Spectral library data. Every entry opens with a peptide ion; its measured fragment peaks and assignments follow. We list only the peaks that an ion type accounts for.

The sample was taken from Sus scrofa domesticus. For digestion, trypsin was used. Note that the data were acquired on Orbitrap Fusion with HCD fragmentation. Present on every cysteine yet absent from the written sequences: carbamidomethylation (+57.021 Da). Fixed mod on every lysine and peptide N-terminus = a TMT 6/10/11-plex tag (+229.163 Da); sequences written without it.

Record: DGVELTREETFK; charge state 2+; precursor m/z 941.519
230.169|453 = tag ion
345.197|91 = b1
376.274|221 = y1
402.219|38 = b2
473.292|95 = a3
501.286|110 = b3
624.389|98 = y3
626.857|136 = y8 2+
630.329|134 = b4
743.414|47 = b5
753.432|56 = y4
760.415|54 = y11-H2O 2+
769.423|999 = y11 2+
844.461|42 = b6
882.474|53 = y5
932.512|250 = p-H2O 2+
933.007|676 = p-NH3 2+
1258.639|49 = b9
Chance of being right: 0.99

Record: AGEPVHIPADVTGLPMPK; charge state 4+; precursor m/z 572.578
110.071|174 = immonium H
141.102|15 = internal PA-CO
169.097|21 = internal PA
201.105|202 = internal PM-CO
229.100|63 = internal PM
230.170|166 = tag ion
237.168|129 = y2 2+
284.124|155 = internal GEP
373.172|24 = internal DVTG
376.276|225 = y1
383.193|34 = internal GEPV
410.729|494 = b6 2+
459.276|15 = a3
467.271|178 = b7 2+
473.329|999 = y2
484.240|16 = internal PADVT
487.271|121 = b3
515.798|14 = b8 2+
541.262|96 = internal PADVTG
551.316|61 = b9 2+
584.324|30 = b4
604.369|71 = y3
608.830|296 = b10 2+
655.398|66 = a5
658.364|52 = b11 2+
683.392|332 = b5
699.883|34 = b12-H2O 2+
701.421|184 = y4
728.393|66 = b13-H2O 2+
737.398|99 = b13 2+
792.456|82 = a6
820.451|330 = b6
905.539|53 = a7
933.534|232 = b7
Chance of being right: 0.99